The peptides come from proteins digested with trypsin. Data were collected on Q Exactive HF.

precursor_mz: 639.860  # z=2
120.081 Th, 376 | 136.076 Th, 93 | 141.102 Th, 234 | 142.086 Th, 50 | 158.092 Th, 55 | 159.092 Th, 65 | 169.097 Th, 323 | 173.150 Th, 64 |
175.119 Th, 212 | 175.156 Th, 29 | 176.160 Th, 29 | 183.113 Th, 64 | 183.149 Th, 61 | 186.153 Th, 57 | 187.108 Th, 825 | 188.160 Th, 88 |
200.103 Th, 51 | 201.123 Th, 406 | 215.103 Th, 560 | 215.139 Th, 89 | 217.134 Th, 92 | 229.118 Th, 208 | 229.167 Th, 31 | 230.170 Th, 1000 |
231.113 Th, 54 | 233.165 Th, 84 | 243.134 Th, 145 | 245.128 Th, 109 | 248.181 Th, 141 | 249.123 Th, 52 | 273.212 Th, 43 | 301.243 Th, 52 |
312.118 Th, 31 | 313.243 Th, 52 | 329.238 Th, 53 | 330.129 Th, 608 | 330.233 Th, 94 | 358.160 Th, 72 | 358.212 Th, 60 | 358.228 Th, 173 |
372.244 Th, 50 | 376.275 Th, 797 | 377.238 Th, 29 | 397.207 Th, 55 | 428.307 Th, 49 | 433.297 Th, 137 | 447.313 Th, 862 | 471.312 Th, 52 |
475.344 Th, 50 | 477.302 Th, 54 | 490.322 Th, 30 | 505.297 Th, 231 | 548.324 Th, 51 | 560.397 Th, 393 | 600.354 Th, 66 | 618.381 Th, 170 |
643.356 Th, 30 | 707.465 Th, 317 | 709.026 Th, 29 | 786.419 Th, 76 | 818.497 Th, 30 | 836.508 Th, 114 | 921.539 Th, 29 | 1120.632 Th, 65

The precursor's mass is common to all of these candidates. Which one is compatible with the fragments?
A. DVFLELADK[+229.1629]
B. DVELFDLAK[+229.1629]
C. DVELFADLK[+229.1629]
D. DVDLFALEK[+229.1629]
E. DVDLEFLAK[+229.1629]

The answer is E.

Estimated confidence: 99%
Peak assignments:
376.275	y1
447.313	y2
560.397	y3
707.465	y4
836.508	y5
215.103	b2
330.129	b3
818.497	y5-18
312.118	b3-18
187.108	a2
201.123	internal-DL-28
215.139	internal-LE-28
229.118	internal-DL
243.134	internal-LE
358.160	internal-DLE
120.081	immonium F
230.170	intact tag